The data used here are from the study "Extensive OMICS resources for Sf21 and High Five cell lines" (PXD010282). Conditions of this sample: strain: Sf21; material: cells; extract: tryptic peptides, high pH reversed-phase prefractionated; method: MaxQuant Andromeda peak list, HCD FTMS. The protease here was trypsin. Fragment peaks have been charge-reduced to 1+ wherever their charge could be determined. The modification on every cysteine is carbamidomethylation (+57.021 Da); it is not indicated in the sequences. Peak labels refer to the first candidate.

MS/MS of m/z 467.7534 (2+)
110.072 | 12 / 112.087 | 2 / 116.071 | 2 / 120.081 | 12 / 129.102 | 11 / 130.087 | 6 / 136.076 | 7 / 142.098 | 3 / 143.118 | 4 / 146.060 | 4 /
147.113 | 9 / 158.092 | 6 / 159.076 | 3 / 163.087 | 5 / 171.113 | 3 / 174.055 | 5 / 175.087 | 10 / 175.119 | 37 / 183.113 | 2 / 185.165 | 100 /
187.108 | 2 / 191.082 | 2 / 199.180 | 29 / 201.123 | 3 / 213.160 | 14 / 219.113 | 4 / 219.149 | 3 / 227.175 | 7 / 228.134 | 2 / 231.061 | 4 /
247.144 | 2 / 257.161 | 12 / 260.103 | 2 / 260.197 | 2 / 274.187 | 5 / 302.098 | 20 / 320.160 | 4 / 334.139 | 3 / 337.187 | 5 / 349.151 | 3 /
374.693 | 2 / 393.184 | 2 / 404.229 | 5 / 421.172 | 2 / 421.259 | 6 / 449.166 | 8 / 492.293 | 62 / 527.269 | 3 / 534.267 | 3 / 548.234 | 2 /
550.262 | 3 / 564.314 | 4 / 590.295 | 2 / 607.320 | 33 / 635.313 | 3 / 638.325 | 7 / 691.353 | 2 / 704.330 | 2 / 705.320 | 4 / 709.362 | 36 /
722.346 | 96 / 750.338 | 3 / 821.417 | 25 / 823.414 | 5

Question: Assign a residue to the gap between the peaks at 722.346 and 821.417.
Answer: Observed difference: 99.071. Matching residue: valine (V). Residue mass: 99.068.

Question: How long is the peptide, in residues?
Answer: The peptide is 8 residues long.

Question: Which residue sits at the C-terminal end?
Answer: Residue: arginine (R).

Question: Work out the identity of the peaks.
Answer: {"175.119": "y1 +R", "274.187": "y2 +V", "421.259": "y3 +F", "492.293": "y4 +A", "607.320": "y5 +D", "722.346": "y6 +D", "821.417": "y7 +V", "213.160": "b2 +LV", "158.092": "y1-NH3", "257.161": "y2-NH3", "404.229": "y3-NH3", "590.295": "y5-NH3", "704.330": "y6-H2O", "705.320": "y6-NH3", "185.165": "a2", "219.113": "internal-AF", "219.149": "internal-FV-CO", "231.061": "internal-DD", "247.144": "internal-FV", "302.098": "internal-DDA", "334.139": "internal-DAF", "449.166": "internal-DDAF", "112.087": "imm R-NH3", "120.081": "imm F"}

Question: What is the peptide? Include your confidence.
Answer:
* LVDDAFVR	0.99